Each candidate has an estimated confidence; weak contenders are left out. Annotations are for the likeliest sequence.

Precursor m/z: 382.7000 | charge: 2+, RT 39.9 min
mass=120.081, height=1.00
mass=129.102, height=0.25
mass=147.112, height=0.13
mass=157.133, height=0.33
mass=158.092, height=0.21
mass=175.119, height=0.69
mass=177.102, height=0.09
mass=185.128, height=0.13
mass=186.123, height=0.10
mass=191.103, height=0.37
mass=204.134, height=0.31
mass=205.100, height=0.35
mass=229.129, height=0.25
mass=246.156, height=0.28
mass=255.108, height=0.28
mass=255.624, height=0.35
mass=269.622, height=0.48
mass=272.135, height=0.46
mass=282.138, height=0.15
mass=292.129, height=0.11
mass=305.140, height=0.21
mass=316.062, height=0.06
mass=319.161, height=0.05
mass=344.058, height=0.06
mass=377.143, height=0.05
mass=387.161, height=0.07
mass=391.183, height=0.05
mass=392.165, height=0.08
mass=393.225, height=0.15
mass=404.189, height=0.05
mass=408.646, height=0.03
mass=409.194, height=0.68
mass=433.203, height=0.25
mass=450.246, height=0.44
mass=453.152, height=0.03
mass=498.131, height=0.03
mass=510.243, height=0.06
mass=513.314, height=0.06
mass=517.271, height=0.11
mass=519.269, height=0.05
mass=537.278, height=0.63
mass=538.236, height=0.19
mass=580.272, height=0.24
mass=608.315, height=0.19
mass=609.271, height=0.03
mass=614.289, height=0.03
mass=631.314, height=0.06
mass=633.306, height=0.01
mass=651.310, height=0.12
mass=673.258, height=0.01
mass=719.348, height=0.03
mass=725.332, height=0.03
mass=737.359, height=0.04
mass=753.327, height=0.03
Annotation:
ion	m/z
y1 +K	147.112
y2 +G	204.134
y3 +D	319.161
y5 +GG	433.203
y6 +F	580.272
y7 +A	651.310
b2 +LA	185.128
y1-H2O	129.102
y2-H2O	186.123
a2	157.133
int. FGGD	377.143
imm. F	120.081
Rank 1: LAFGGDGK (very high)
Modifications: none; Monoisotopic mass: 763.3865 Da; Precursor mass error: -1.3 ppm; Intensity explained: 28%; Bonds covered: 6 of 7; Species: Mus musculus; Precursor neutral mass: 763.385 Da; Order not shown by the fragments: none
Apparently also in the isolation window: DRHEASGFAR (3+), giving y1 175.119, y2 246.156, b2 272.135, y3 393.225, b3 409.194, y4 450.246, y5 537.278, b4 538.236, y6 608.315, b5 609.271, y7 737.359, b7 753.327

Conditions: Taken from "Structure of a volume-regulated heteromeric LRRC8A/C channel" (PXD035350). Organisms in this study: Homo sapiens and Mus musculus. Digestion enzyme: trypsin. What were the spectra measured on? Orbitrap Exploris 480.